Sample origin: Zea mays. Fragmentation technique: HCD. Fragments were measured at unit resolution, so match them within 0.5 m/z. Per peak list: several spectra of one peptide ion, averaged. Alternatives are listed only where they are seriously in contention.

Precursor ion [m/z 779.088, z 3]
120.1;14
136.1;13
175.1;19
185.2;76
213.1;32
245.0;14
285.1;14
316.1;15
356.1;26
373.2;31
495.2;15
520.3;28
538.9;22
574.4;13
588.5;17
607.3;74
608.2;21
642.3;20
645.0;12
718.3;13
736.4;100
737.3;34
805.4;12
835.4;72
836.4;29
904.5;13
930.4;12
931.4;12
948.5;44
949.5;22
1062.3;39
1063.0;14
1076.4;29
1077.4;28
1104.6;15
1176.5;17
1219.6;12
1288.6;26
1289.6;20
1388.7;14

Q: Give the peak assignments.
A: y(1) = 175.1, y(3) = 373.2, y(4) = 520.3, y(5) = 607.3, y(6) = 736.4, y(7) = 835.4, y(8) = 948.5, y(10) = 1104.6, y(11) = 1219.6, y(18)^2 = 1062.3, b(2) = 213.1, b(11) = 1288.6, b(11)^2 = 645.0, y(3)-17 = 356.1, y(6)-18 = 718.3, y(8)-18 = 930.4, y(8)-17 = 931.4, a(2) = 185.2, F immonium = 120.1, Y immonium = 136.1, y(5) 13C = 608.2, y(6) 13C = 737.3, y(7) 13C = 836.4, y(8) 13C = 949.5, b(11) 13C = 1289.6

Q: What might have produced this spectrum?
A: IVPLFHFYVDGVLVESFPTR
Certainty: near certain, 99%

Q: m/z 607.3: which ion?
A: The identity of the m/z 607.3 peak is y(5): the last 5 residues (SFPTR), charge 1+.

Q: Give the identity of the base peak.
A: m/z 736.4 corresponds to y(6), i.e. the last 6 residues (ESFPTR), charge 1+.